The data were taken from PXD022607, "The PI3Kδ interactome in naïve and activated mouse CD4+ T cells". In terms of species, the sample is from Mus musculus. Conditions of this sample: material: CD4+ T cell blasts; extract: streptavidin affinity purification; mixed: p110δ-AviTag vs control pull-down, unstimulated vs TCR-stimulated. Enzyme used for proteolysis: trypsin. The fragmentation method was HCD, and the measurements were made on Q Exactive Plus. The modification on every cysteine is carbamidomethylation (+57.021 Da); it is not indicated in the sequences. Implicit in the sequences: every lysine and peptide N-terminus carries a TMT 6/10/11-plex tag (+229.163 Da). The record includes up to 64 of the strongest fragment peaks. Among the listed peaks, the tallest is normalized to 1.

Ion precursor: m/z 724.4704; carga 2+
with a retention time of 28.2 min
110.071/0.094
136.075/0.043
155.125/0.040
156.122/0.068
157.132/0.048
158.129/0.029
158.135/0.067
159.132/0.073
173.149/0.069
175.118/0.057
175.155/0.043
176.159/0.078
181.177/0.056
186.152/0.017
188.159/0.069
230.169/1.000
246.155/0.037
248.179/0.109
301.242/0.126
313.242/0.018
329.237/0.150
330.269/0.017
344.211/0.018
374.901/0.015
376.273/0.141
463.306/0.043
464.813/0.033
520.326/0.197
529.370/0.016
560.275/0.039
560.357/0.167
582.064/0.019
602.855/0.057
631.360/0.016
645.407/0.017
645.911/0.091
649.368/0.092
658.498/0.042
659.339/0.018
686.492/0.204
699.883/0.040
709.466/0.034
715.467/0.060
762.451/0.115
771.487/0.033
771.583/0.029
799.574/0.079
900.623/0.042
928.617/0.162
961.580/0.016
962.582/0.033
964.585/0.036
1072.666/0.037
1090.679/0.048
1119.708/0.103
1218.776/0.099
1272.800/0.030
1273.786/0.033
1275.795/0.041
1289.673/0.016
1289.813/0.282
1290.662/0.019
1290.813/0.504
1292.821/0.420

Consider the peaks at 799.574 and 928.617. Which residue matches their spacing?
The interval measures 129.043 and matches glutamate (E), residue mass 129.043.

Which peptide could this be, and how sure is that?
1. VKLEGSK (99%)

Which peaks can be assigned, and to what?
230.169 cleaved tag
301.242 a1
329.237 b1
376.273 y1
463.306 y2
464.813 b4^2+
520.326 y3
560.357 y6^2+
631.360 y4-18
649.368 y4
658.498 a2
686.492 b2
715.467 prec-18^2+
762.451 y5
771.583 a3
799.574 b3
900.623 a4
928.617 b4
1072.666 b6
1119.708 y6